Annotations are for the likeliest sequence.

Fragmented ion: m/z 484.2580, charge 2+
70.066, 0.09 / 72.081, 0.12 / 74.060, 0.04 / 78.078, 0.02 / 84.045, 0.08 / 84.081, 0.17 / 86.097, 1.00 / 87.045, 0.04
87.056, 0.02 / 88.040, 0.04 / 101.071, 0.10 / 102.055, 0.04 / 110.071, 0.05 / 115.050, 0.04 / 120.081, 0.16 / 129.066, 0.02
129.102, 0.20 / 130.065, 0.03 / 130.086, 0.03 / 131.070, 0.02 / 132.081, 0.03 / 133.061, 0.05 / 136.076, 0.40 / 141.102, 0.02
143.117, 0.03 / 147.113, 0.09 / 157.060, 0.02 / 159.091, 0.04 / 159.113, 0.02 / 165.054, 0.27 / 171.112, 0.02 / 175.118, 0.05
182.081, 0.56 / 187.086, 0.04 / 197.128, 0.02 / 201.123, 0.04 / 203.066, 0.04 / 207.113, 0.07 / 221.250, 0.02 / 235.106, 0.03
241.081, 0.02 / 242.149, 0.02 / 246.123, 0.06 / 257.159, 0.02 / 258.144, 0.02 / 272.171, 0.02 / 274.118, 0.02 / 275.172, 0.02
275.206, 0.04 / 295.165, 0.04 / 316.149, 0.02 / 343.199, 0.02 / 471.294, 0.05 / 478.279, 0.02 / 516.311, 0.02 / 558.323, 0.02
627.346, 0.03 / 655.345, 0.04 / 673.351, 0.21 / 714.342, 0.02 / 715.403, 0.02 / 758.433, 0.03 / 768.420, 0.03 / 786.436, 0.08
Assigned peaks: T immonium (74.060) | K-NH3 immonium (84.081) | L/I immonium (86.097) | D immonium (88.040) | int(AG-CO) (101.071) | int(AG) (129.066) | Y immonium (136.076) | int(GL-CO) (143.117) | int(GL) (171.112) | y1+ (182.081) | int(LS) (201.123) | int(SD) (203.066) | int(AGL) (242.149) | int(GLS) (258.144) | y2+ (295.165) | int(LSD) (316.149) | int(TAGL) (343.199) | b5+ (471.294) | b6+ (558.323) | b7-H2O+ (655.345) | b7+ (673.351) | b8-H2O+ (768.420) | b8+ (786.436)
Assignment: KTAGLSDLY
Confidence: 0.99
Molecular formula: C43H70N10O15
Explained intensity: 60%
From protein: Tumor susceptibility gene 101 protein (TSG101, Q99816)
Location: 382-390
Organism: Homo sapiens
Measured neutral mass: 966.501 Da
Stretches of unproven order: K1-L5

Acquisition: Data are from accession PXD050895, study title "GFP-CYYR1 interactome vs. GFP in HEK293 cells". organism=Homo sapiens. The sample: strain: HEK293; material: cell lysate; extract: GFP-Trap affinity pull-down. The protease used was trypsin. Run on Q Exactive HF-X, fragmented with HCD.